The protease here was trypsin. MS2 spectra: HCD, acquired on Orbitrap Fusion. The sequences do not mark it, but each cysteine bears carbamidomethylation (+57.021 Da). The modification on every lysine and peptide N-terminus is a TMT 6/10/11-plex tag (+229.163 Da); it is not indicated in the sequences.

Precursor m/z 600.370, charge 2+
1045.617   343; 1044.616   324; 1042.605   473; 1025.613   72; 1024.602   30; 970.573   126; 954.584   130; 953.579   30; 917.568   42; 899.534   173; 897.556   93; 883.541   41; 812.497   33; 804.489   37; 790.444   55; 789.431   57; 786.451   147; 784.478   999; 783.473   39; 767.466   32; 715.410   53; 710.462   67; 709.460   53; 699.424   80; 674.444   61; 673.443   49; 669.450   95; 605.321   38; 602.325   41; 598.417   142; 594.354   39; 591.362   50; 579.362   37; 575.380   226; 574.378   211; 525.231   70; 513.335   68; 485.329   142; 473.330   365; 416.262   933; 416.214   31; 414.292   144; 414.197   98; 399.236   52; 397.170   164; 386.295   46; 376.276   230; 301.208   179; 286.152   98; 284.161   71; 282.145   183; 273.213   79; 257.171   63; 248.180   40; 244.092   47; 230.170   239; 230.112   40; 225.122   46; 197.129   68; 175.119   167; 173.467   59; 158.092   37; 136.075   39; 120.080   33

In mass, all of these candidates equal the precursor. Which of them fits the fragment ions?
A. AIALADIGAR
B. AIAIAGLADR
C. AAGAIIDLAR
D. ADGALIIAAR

A, namely AIALADIGAR.

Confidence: 0.99
Peak assignments:
175.119 y1
416.262 y4
602.325 y6
715.410 y7
786.451 y8
899.534 y9
301.208 b1
414.292 b2
485.329 b3
598.417 b4
669.450 b5
784.478 b6
897.556 b7
954.584 b8
1025.613 b9
158.092 y1-NH3
286.152 y3-NH3
399.236 y4-NH3
273.213 a1
386.295 a2
591.362 precursor-H2O++
230.170 whole tag